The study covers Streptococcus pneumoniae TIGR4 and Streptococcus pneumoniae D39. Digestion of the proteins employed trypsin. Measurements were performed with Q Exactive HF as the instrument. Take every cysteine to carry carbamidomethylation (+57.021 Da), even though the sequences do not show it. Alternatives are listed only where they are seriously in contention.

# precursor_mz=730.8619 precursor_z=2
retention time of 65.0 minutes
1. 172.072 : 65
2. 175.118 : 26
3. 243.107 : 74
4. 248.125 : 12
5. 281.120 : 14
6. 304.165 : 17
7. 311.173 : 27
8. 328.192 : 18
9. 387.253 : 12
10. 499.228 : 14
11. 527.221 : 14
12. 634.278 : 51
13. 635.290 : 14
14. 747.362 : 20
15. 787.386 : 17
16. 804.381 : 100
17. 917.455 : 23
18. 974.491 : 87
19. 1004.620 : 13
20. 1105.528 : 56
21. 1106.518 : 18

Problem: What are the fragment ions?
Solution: 172.072 [b2] | 175.118 [y1] | 243.107 [b3] | 304.165 [y2] | 527.221 [b6-17] | 634.278 [y6] | 747.362 [y7] | 804.381 [y8] | 917.455 [y9] | 974.491 [y10] | 1105.528 [y11]

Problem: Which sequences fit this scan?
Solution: GNALMGIGIGSGEER [near certain]

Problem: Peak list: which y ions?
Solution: y1, y2, y6, y7, y8, y9, y10 and y11.